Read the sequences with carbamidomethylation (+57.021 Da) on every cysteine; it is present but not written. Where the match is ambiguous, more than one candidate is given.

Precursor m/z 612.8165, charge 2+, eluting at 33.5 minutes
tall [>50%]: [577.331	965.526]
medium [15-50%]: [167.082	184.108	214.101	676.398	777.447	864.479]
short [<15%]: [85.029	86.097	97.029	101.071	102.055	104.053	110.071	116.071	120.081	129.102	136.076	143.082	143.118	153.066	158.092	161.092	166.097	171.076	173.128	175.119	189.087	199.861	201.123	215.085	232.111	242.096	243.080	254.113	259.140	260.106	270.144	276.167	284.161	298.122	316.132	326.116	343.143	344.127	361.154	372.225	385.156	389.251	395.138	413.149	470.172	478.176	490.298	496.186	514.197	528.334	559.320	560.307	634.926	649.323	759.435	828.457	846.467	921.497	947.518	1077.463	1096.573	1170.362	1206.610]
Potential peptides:
  QMTSTVSTLTR (prob. 99%)
Formula: C49H89N15O19S; Theoretical neutral mass: 1223.6180 Da; Share of listed intensity explained: 71%; Bond coverage: 10 of 10; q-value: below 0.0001; Protein: Caspase-3 (C4Q500); Organism: Schistosoma mansoni; Order not fixed by the main ion series: none
Peak annotations:
imm. L/I: 86.097
a1: 101.071
imm. M: 104.053
y1-NH3: 158.092
internal TS-CO: 161.092
internal TS-H2O: 171.076
internal TV-CO: 173.128
y1: 175.119
internal TS: 189.087
internal TV: 201.123
a2: 232.111
b2-H2O: 242.096
b2-NH3: 243.080
y2-NH3: 259.140
b2: 260.106
y2: 276.167
b3-H2O: 343.143
b3-NH3: 344.127
b3: 361.154
y3-NH3: 372.225
y3: 389.251
y4: 490.298
y5-H2O: 559.320
y5-NH3: 560.307
y5: 577.331
y6: 676.398
y7-H2O: 759.435
y7: 777.447
y8-H2O: 846.467
y8: 864.479
y9-H2O: 947.518
y9: 965.526
y10: 1096.573

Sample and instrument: The sample was prepared from Schistosoma mansoni. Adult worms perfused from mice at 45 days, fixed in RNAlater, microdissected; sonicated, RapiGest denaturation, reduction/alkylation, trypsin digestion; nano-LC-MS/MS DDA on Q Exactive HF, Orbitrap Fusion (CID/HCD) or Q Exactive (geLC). Sample conditions: material: esophageal fragment; time: adult, 45 days after mouse infection. The proteins had been digested by trypsin.